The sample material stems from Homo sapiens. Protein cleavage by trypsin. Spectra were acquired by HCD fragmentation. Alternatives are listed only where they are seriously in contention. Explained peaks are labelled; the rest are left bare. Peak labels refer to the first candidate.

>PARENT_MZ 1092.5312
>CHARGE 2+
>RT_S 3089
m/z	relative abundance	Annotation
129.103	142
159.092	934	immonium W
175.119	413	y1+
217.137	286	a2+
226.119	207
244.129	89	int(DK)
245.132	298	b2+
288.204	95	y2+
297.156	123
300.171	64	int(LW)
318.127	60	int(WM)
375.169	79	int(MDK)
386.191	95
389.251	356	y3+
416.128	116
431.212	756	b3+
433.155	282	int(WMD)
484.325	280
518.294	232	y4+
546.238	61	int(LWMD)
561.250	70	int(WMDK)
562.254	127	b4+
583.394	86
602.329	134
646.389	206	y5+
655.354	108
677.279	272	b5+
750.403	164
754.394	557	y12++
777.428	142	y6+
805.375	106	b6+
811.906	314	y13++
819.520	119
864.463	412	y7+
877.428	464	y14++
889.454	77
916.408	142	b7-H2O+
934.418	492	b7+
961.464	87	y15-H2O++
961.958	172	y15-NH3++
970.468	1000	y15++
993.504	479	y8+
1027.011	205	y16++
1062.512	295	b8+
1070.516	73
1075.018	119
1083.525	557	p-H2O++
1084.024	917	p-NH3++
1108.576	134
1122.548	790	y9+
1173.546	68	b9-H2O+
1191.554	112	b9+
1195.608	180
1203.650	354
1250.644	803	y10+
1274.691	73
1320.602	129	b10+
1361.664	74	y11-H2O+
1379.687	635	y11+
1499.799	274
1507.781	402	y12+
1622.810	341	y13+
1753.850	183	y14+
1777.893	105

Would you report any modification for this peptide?
No.

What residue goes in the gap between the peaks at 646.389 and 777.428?
Observed difference: 131.039. Matching residue: methionine (M). Residue mass: 131.040.

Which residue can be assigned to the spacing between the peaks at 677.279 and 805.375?
Here the gap is 128.096, a match for lysine (K) with its residue mass of 128.095.

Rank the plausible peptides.
- MLWMDKEKEESMKETLR: 99%

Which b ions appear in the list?
b2, b3, b4, b5, b6, b7, b8, b9 and b10.

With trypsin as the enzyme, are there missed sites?
Missed cleavages: 3; C-terminal to K6, K8 and K13.